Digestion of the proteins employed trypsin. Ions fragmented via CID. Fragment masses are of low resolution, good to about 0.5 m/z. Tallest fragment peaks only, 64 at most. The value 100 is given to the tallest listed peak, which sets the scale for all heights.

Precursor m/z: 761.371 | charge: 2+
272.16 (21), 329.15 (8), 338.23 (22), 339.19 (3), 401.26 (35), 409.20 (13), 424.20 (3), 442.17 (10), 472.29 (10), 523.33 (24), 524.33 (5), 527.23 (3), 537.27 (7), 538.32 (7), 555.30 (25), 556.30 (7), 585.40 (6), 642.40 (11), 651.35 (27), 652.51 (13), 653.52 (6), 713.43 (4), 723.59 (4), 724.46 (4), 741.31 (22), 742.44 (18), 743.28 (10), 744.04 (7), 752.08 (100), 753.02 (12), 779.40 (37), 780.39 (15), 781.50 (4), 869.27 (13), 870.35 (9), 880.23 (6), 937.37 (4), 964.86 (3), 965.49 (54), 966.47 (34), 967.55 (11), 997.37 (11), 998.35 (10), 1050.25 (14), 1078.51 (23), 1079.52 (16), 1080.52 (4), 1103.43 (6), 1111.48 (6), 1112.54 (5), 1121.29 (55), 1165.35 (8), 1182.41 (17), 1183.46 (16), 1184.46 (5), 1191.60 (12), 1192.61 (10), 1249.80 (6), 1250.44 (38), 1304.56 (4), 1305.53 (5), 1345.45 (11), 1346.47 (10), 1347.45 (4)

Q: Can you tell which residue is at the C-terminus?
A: That is arginine (R).

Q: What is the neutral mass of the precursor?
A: (m/z − 1.00728) × 2 = 1520.727 Da.

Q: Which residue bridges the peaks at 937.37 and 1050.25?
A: A residue mass of 113.08, that of leucine or isoleucine (L/I), matches the observed gap of 112.88.

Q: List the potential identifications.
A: GDAIYAMSAGIAEPR
Estimated confidence: very high, 98%

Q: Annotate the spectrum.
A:
- y2, 272.16
- y3, 401.26
- y4, 472.29
- y5, 585.40
- y6, 642.40
- y7, 713.43
- y11, 1165.35
- b9, 880.23
- b10, 937.37
- b11, 1050.25
- b12, 1121.29
- b13, 1250.44
- b12-H2O, 1103.43
- a4, 329.15
- prec-H2O++, 752.08

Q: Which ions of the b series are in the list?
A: b9, b10, b11, b12 and b13.